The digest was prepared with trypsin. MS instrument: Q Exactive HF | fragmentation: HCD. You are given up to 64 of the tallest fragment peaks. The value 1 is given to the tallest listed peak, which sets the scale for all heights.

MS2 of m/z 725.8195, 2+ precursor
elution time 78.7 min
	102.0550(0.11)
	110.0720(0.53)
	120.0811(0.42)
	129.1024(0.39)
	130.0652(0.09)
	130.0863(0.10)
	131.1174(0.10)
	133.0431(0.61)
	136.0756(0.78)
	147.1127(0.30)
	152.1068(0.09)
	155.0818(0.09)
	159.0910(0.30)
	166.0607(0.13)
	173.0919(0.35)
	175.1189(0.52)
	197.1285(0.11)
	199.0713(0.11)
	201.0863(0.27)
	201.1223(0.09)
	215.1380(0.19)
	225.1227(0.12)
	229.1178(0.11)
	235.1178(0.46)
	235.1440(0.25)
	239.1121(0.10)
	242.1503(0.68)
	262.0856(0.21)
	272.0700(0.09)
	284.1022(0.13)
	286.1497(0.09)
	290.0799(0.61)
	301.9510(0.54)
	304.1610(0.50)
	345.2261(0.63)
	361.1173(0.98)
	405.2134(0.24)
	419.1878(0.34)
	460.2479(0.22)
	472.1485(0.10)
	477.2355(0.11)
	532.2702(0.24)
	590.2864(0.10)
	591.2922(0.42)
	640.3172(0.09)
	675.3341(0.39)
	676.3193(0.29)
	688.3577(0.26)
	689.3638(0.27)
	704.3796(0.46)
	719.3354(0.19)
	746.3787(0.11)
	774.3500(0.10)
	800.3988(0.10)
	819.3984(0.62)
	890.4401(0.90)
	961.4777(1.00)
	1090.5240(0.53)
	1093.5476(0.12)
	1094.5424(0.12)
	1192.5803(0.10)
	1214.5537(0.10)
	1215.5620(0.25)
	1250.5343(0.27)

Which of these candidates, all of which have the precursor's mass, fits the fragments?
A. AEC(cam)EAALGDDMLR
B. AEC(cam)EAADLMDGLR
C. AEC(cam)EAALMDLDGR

B, i.e. AEC(cam)EAADLMDGLR.

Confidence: secure
Ions assigned:
102.0550	immonium E
133.0431	immonium C(cam)
173.0919	a2+
175.1189	y1+
201.0863	b2+
345.2261	y3+
361.1173	b3+
460.2479	y4+
472.1485	b4-H2O+
591.2922	y5+
704.3796	y6+
819.3984	y7+
890.4401	y8+
961.4777	y9+
1090.5240	y10+
1250.5343	y11+